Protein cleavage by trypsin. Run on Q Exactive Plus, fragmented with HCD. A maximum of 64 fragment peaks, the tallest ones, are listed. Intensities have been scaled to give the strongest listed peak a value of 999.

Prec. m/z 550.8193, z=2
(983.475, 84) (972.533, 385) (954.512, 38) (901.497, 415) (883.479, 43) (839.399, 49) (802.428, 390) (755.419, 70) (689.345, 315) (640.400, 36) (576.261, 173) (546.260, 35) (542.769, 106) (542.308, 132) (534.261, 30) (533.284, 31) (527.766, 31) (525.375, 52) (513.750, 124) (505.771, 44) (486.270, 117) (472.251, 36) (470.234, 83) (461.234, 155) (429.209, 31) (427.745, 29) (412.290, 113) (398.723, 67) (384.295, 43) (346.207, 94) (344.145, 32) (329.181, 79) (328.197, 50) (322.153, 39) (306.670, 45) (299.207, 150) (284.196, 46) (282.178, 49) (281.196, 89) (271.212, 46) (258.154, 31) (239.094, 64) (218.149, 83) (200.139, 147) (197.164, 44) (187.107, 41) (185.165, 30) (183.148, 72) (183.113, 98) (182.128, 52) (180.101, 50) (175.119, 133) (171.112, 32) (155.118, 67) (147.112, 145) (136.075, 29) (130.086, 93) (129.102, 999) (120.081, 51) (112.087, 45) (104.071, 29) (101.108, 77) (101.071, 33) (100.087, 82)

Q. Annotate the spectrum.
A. 147.112 = y1 +K | 218.149 = y2 +A | 346.207 = y3 +Q | 461.234 = y4 +D | 576.261 = y5 +D | 689.345 = y6 +L | 802.428 = y7 +L | 901.497 = y8 +V | 972.533 = y9 +A | 200.139 = b2 +KA | 299.207 = b3 +V | 412.290 = b4 +L | 525.375 = b5 +L | 640.400 = b6 +D | 883.479 = b8 +DQ | 129.102 = y1-H2O | 130.086 = y1-NH3 | 328.197 = y3-H2O | 329.181 = y3-NH3 | 182.128 = b2-H2O | 183.113 = b2-NH3 | 281.196 = b3-H2O | 282.178 = b3-NH3 | 101.108 = a1 | 271.212 = a3 | 384.295 = a4 | 542.308 = p-NH3++ | 171.112 = internal AV | 284.196 = internal AVL | 344.145 = internal LDD | 101.071 = imm Q

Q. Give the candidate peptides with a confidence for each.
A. KAVLLDDQAK - 0.99